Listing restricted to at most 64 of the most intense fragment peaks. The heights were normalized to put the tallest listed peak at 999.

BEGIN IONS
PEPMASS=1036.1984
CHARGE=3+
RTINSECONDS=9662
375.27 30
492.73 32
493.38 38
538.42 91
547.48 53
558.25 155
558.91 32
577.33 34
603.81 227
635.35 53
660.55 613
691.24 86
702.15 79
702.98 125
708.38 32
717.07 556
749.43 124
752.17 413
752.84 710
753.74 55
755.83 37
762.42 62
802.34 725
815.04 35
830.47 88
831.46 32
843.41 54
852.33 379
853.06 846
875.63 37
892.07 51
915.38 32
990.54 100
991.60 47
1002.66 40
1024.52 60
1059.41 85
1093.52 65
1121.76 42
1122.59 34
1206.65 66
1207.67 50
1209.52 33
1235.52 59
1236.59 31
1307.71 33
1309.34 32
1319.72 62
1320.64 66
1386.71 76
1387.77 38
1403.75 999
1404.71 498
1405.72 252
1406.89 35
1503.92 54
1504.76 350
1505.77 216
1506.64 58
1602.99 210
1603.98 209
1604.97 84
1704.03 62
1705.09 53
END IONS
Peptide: (tmt)-YIENPSC(cam)IILAVTPANMDLANSDSLR
Confidence in the match: very strong
PTMs: a TMT 6/10/11-plex tag on the N-terminus and carbamidomethylation on C7
Chemical formula: C131[13C]4H221N34[15N]O44S2
Calculated monoisotopic mass: 3105.5678 Da
Error: +1.8 ppm
Backbone bonds with an ion: 17 of 25
Organism: Paratrimastix pyriformis
Peaks accounted for:
375.27	y3
577.33	y5
603.81	b8++
635.35	b3
660.55	b9++
691.24	y6
717.07	b10++
749.43	b4
752.84	y14++
762.42	y7
802.34	y15++
852.33	b13++
875.63	y8
892.07	b14-H2O++
990.54	y9
991.60	y9 M+1
1059.41	b17++
1093.52	b7
1206.65	b8
1207.67	b8 M+1
1235.52	y11
1309.34	b22++
1319.72	b9
1386.71	y13-NH3
1387.77	y13-NH3 M+1
1403.75	y13
1404.71	y13 M+1
1503.92	b11
1504.76	y14
1505.77	y14 M+1
1602.99	b12
1603.98	b12 M+1
1704.03	b13
1705.09	b13 M+1

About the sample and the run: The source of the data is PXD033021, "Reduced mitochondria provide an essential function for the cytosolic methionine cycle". Material from Paratrimastix pyriformis was analysed. Conditions of this sample: material: cells; tmt channels: differential centrifugation subcellular fractions (LOPIT). Cleaved with trypsin. Spectra were acquired by CID fragmentation; the instrument was Orbitrap Fusion. Expect fragment mass errors of up to 0.5 m/z.